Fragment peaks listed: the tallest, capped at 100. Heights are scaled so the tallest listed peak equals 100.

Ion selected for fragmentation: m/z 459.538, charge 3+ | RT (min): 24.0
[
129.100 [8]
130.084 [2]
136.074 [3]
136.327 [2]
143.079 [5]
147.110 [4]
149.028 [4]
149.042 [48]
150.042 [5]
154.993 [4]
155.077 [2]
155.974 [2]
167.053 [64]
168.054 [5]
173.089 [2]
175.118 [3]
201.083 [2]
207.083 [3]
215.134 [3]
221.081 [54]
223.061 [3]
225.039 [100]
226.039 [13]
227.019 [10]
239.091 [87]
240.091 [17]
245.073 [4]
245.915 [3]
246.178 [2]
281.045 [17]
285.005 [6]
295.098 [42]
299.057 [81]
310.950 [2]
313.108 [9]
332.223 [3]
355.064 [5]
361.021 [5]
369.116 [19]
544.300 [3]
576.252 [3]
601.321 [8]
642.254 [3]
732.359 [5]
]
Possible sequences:
1. AAEDEEMGPDGKK [0.90]
Calculated mass: 1375.5926 Da; Cleavages seen: 6 of 12; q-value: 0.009; Observed mass: 1375.592 Da
Peaks accounted for: 147.110 y(1), 332.223 y(3), 544.300 y(5), 601.321 y(6), 732.359 y(7), 143.079 b(2), 129.100 y(1)-H2O, 130.084 y(1)-NH3

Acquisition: The sample: organism: Nicotiana benthamiana. Proteolysis was carried out with trypsin. Measured on Orbitrap Exploris 480 (HCD).